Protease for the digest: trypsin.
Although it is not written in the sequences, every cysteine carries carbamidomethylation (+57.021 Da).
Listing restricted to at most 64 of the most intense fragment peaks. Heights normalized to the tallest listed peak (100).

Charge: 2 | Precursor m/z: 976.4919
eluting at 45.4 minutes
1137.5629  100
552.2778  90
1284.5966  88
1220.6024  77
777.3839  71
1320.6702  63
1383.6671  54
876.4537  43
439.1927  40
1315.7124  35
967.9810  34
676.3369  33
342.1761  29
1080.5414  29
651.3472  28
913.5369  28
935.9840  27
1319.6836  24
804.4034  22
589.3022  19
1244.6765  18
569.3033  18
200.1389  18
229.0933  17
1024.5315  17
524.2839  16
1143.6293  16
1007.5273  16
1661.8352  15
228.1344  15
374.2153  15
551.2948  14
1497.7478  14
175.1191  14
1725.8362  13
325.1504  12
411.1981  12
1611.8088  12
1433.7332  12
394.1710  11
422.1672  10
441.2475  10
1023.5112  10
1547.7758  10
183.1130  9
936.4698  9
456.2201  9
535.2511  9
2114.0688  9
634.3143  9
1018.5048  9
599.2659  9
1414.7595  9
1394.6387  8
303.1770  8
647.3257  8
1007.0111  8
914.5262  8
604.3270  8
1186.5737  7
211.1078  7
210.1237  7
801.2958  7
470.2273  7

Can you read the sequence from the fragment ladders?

Neutral precursor mass: 1950.969 Da, from m/z 976.4919 at charge 2+.

The y ions, taken from the C-terminus, build up from water plus a proton (19.018):
y1 175.1191: +156.1013 = R
y2 303.1770: +128.0579 = Q
y3 374.2153: +71.0383 = A
y5 589.3022: +215.0869 = perhaps N + T, or Q + S (order unknown)
y6 676.3369: +87.0347 = S
y7 777.3839: +101.0470 = T
y8 876.4537: +99.0698 = V
y9 1023.5112: +147.0575 = F
y10 1080.5414: +57.0302 = G
y11 1137.5629: +57.0215 = G
y12 1284.5966: +147.0337 = M(+15.99)
y13 1383.6671: +99.0705 = V
Interval from the last y ion to the full peptide (MH+): 568.31 = an unresolved gap

b ladder (N-terminus first), start = proton (1.007):
b2 228.1344: +227.1271 = perhaps A + R, or L/I + N, or Q + V (order unknown)
b3 342.1761: +114.0417 = N
b4 456.2201: +114.0440 = N
b5 569.3033: +113.0832 = L/I

Combined: <227.1271>NNLVM[Oxidation]GGFVTS<215.0869>AQR. These steps give only the mass of each gap. Read L as L or I.

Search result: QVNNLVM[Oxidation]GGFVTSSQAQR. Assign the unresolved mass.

227.1271 = QV (calculated 227.127)
215.0869 = SQ (calculated 215.091)
Peptide mass: 1950.958 Da (calculated).

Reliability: 90%
Fragment matches:
175.1191  y1
200.1389  a2
210.1237  b2-H2O
211.1078  b2-NH3
228.1344  b2
229.0933  int(NN)
303.1770  y2
325.1504  b3-NH3
342.1761  b3
374.2153  y3
439.1927  b4-NH3
441.2475  int(VNNL)
456.2201  b4
551.2948  b5-H2O
552.2778  b5-NH3
569.3033  b5
589.3022  y5
651.3472  b6-NH3
676.3369  y6
777.3839  y7
876.4537  y8
1023.5112  y9
1080.5414  y10
1137.5629  y11
1220.6024  y12-CH4SO
1284.5966  y12
1383.6671  y13